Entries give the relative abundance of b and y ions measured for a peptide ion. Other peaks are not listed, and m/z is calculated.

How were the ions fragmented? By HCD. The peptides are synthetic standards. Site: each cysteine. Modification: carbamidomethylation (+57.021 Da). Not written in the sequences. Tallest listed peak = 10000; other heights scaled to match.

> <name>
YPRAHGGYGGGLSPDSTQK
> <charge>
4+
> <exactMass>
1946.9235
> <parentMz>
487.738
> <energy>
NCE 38
147.113[5645] y1 / 261.123[1110] b2 / 275.171[1243] y2 / 338.169[5234] y6++ / 370.185[2942] b7++
438.227[1588] y8++ / 451.717[1091] b8++ / 463.251[3162] y4 / 480.228[4185] b9++ / 488.262[8477] b4
495.249[1148] y10++ / 508.738[5498] b10++ / 523.759[1567] y11++ / 537.249[10000] b11++ / 578.278[4929] y5
593.791[1329] b12++ / 625.320[1899] b5 / 637.307[1334] b13++ / 675.331[7070] y6 / 739.363[2179] b7
762.363[1270] y7 / 1073.491[2175] b11

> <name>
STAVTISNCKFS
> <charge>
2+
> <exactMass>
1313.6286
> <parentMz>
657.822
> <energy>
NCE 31
106.050[465] y1 / 189.087[2311] b2 / 253.118[1440] y2 / 260.124[6553] b3 / 359.193[2169] b4
381.213[2129] y3 / 460.240[1523] b5 / 541.244[1768] y4 / 573.324[425] b6 / 605.300[309] b11++
655.287[1710] y5 / 742.319[6689] y6 / 855.403[3584] y7 / 956.451[10000] y8 / 1055.519[2356] y9
1126.556[2419] y10

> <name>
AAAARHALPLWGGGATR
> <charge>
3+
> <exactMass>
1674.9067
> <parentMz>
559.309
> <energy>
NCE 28
143.081[369] b2 / 175.119[207] y1 / 214.119[49] b3 / 276.167[54] y2 / 289.662[684] b6++
325.180[3428] b7++ / 347.204[68] y3 / 352.677[684] y7++ / 381.722[5630] b8++ / 404.225[372] y4
409.219[61] y8++ / 430.248[2839] b9++ / 441.257[247] b5 / 457.746[6685] y9++ / 461.247[1647] y5
486.791[3477] b10++ / 514.288[341] y10++ / 518.268[8130] y6 / 578.316[594] b6 / 579.830[925] b11++
608.341[1164] b12++ / 636.852[78] b13++ / 649.353[1672] b7 / 696.386[81] y13++ / 704.347[9287] y7
731.905[351] y14++ / 762.437[10000] b8 / 767.423[968] y15++ / 802.942[161] y16++ / 817.432[1909] y8
914.484[4539] y9 / 972.574[1826] b10 / 1027.568[90] y10

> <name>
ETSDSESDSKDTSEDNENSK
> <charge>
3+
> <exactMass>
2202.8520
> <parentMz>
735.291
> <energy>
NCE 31
231.098[1459] b2 / 234.145[771] y2 / 591.273[1158] y5 / 677.292[779] y12++ / 706.300[807] y6
734.805[10000] y13++ / 778.321[2507] y14++ / 835.343[1204] y7 / 842.843[2224] y15++ / 886.359[4165] y16++
922.375[1092] y8 / 943.872[1787] y17++ / 987.388[5171] y18++ / 1138.449[1699] y10

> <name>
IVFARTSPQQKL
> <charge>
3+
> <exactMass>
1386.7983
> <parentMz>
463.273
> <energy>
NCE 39
132.102[4448] y1 / 213.160[6069] b2 / 260.197[10000] y2 / 307.187[500] y5++ / 388.255[843] y3
564.812[2399] b10++ / 588.330[1243] y10++ / 613.367[1819] y5 / 628.859[796] b11++ / 637.864[1027] y11++
1028.585[674] y9

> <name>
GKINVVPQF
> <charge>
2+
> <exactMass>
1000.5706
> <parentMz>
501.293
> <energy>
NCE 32
166.086[4697] y1 / 186.124[1519] b2 / 256.663[105] b5++ / 294.145[1250] y2 / 299.208[681] b3
306.197[378] b6++ / 354.724[244] b7++ / 391.198[8452] y3 / 413.251[670] b4 / 490.266[1213] y4
512.319[5269] b5 / 611.388[10000] b6 / 708.440[1127] b7 / 836.499[1554] b8

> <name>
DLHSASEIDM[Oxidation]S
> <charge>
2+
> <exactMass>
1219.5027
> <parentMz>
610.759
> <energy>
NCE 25
106.050[270] y1 / 229.118[1193] b2 / 253.085[4485] y2 / 366.177[1941] b3 / 368.112[4329] y3
370.664[274] b7++ / 427.206[552] b8++ / 453.209[1025] b4 / 481.196[859] y4 / 484.720[4714] b9++
496.703[767] y9++ / 524.246[1490] b5 / 558.237[2396] b10++ / 611.278[2200] b6 / 697.271[150] y6
740.321[7578] b7 / 853.405[7583] b8 / 855.340[243] y8 / 968.432[10000] b9 / 992.399[1466] y9
1115.467[389] b10

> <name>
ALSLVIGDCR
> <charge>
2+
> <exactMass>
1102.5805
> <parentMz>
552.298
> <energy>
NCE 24
175.119[63] y1 / 185.128[1775] b2 / 272.160[1665] b3 / 310.645[69] y5++ / 335.150[1482] y2
360.179[323] y6++ / 385.245[1591] b4 / 416.721[141] y7++ / 450.177[830] y3 / 460.237[480] y8++
484.313[2786] b5 / 507.198[6953] y4 / 516.779[56] y9++ / 597.397[778] b6 / 620.282[10000] y5
654.419[115] b7 / 719.350[5713] y6 / 832.435[1282] y7 / 919.467[4558] y8

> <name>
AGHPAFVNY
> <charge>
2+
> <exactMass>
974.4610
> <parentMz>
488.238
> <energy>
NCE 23
182.081[6963] y1 / 266.125[970] b3 / 291.145[238] b6++ / 296.124[4683] y2 / 340.679[1060] b7++
363.178[101] b4 / 395.193[423] y3 / 397.701[1829] b8++ / 434.215[774] b5 / 542.261[51] y4
581.283[6392] b6 / 680.352[9404] b7 / 710.351[277] y6 / 794.394[10000] b8

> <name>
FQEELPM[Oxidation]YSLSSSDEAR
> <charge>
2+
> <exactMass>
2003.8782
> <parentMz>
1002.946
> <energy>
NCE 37
175.119[2654] y1 / 246.156[3462] y2 / 276.134[10000] b2 / 375.199[6924] y3 / 405.177[4666] b3
490.226[490] y4 / 534.219[2053] b4 / 577.258[1078] y5 / 664.290[1946] y6 / 679.798[635] y12++
736.340[209] y13++ / 751.322[3616] y7 / 864.406[2220] y8 / 865.383[521] y15++ / 951.438[4395] y9
1114.501[3999] y10 / 1261.536[524] y11 / 1358.589[3069] y12 / 1471.673[344] y13

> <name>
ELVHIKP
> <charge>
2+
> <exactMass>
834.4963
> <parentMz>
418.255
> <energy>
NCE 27
116.071[10000] y1 / 243.134[1627] b2 / 244.166[2432] y2 / 247.658[1909] y4++ / 297.192[1163] y5++
342.202[122] b3 / 353.734[589] y6++ / 357.250[771] y3 / 360.724[420] b6++ / 479.261[2595] b4
494.309[2087] y4 / 592.345[2025] b5 / 593.377[2112] y5 / 706.461[120] y6 / 720.440[1482] b6

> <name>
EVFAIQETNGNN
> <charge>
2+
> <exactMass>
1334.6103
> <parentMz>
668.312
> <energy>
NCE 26
133.061[5684] y1 / 229.118[5195] b2 / 247.104[1627] y2 / 304.125[1482] y3 / 376.187[3796] b3
418.168[2065] y4 / 447.224[10000] b4 / 519.216[2737] y5 / 560.308[4192] b5 / 648.258[1722] y6
688.366[2192] b6 / 776.317[5088] y7 / 817.409[1410] b7 / 889.401[882] y8 / 918.457[1299] b8
1089.521[1869] b10 / 1107.506[840] y10